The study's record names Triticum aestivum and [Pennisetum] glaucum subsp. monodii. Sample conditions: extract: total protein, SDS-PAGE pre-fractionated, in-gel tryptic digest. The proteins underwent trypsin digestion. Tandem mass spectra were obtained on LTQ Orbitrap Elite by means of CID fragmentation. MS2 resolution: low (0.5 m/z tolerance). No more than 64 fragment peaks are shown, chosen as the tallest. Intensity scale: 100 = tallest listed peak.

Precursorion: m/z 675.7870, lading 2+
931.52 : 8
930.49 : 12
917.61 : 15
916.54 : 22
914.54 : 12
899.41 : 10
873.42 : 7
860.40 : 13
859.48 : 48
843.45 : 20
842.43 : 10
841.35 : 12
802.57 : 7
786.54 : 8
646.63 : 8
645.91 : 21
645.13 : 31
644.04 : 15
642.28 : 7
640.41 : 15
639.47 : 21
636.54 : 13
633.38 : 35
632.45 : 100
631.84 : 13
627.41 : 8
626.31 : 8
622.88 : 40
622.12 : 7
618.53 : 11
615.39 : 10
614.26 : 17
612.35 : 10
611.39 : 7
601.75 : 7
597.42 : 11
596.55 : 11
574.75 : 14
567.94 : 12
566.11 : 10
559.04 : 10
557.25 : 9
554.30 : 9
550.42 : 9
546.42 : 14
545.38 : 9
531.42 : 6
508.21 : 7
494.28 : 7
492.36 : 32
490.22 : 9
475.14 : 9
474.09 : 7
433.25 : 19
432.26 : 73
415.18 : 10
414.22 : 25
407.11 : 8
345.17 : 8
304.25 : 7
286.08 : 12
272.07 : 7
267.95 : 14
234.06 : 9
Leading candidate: DTSM(ox)GGYMSSK(carb)K, 35%; alternatively DTSMGGYM(ox)SSK(carb)K, 35%
Positional isomers that this scan does not fully resolve.
Fragment assignments (top candidate):
286.08 → b3-H2O
304.25 → b3
490.22 → b5-H2O
492.36 → y4
508.21 → b5
567.94 → y10^2
618.53 → y11^2
786.54 → y6
841.35 → b8-H2O
843.45 → y7
859.48 → b8
860.40 → b8 isotope